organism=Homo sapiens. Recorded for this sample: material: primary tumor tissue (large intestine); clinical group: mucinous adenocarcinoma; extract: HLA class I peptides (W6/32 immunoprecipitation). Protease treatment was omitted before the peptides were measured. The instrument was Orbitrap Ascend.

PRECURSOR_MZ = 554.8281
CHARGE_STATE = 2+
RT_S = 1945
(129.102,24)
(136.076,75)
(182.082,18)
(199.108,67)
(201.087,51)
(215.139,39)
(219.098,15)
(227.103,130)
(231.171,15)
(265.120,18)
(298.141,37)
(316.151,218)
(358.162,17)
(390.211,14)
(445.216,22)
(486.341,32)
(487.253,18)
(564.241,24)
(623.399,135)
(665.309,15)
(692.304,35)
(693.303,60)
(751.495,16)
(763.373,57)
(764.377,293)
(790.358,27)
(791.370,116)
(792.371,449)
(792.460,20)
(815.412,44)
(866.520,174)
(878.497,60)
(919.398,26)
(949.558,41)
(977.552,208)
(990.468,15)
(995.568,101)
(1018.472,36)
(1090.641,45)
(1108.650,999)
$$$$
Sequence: LEDKHRVVI 99%
Modifications: none; Formula: C49H85N15O14; Calculated monoisotopic mass: 1107.6400 Da; Precursor error: +1.4 ppm; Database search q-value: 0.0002; Organism: Homo sapiens; Precursor neutral mass: 1107.642 Da
Assignments: a2 = 215.139; y2 = 231.171; b3 = 358.162; b6²⁺ = 390.211; y4 = 486.341; y5 = 623.399; y6 = 751.495; y7 = 866.520; b7 = 878.497; a8 = 949.558; b8 = 977.552; y8 = 995.568; prec = 1108.650
Likely also present: YEDRQVPEA, 2+, precursor 553.76. Ions: y2 = 219.098; y3 = 316.151; b4 = 564.241; b5 = 692.304; b6 = 791.370